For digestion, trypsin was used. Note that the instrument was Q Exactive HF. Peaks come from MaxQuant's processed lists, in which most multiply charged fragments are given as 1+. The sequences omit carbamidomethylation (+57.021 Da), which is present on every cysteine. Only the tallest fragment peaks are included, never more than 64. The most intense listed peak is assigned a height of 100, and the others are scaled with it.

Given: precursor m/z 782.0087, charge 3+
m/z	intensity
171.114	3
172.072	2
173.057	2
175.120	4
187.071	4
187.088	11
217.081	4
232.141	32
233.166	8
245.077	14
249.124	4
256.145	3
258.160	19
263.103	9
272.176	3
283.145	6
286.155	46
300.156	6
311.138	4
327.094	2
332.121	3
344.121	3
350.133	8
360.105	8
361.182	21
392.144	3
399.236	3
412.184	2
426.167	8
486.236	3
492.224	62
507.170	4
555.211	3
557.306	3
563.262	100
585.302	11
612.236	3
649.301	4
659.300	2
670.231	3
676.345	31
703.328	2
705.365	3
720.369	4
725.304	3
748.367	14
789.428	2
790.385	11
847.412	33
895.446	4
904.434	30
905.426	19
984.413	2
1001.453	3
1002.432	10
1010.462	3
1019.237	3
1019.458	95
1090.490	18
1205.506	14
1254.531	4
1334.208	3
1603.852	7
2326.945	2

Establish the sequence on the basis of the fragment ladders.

The precursor at m/z 782.0087 with charge 3+ has a neutral mass of 2343.004 Da.

The y ladder begins at 19.018 (water plus a proton) and is read from the C-terminus:
y1 175.120: +156.102 = R
y2 232.141: +57.021 = G
y3 361.182: +129.041 = E
y4 492.224: +131.042 = M
y5 563.262: +71.038 = A
y6 676.345: +113.083 = L/I
y7 790.385: +114.040 = N
y8 847.412: +57.027 = G
y9 904.434: +57.022 = G
y10 1019.458: +115.024 = tentatively D
y11 1090.490: +71.032 = A
y12 1205.506: +115.016 = D
From the last y ion up to MH+: 1138.51 = an unassigned stretch

Series: b; read from: N-terminus; start: a proton (1.007):
b2 286.155: +285.148 = possibly E + R, or V + W
b3 399.236: +113.081 = L/I
b? 585.302: +186.066 = possibly W, or A + D, or E + G
b? 748.367: +163.065 = Y
b? 895.446: +147.079 = F
b? 1010.462: +115.016 = D
b? 1254.531: +244.069 = possibly D + E, or M(+15.99) + P

From b 1010.462, y 1205.506 and the neutral mass: 129.05 = E

Partial sequence: {285.148}L{186.066}YFDEDA{115.024}GGNLAMEGR. Any L could be I.

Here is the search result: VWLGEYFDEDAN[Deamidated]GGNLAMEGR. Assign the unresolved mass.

The gap of 285.148 is VW, calculated 285.148.
The gap of 186.066 is GE, calculated 186.064.
The gap of 115.024 is N[Deamidated], calculated 115.027.
Total: 2343.011 Da calculated, 2343.004 Da from the precursor.

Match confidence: very high
Explained peaks: {"y5+": 563.262, "y10+": 1019.458, "y4+": 492.224, "b2+": 286.155, "y8+": 847.412, "y2+": 232.141, "y6+": 676.345, "y9+": 904.434, "y3+": 361.182, "a2+": 258.160, "y11+": 1090.490, "internal DE": 245.077, "b6+": 748.367, "y12+": 1205.506, "b5+": 585.302, "y7+": 790.385, "y10-NH3+": 1002.432, "internal FD": 263.103, "internal YFD": 426.167, "internal GEY": 350.133, "internal DED": 360.105, "internal YF-CO": 283.145, "internal LGE": 300.156, "internal FDED": 507.170, "internal YF": 311.138, "b7+": 895.446, "b10+": 1254.531, "internal GE": 187.071, "a6+": 720.369, "internal DE-CO": 217.081, "y1+": 175.120, "internal LG": 171.114, "internal N[Deamidated]GGN": 344.121, "b8+": 1010.462, "y10-H2O+": 1001.453, "internal WLGE": 486.236, "b3+": 399.236, "internal FDE": 392.144, "y14++": 725.304, "internal EYFD": 555.211, "a5+": 557.306, "internal GN": 172.072, "internal N[Deamidated]G": 173.057}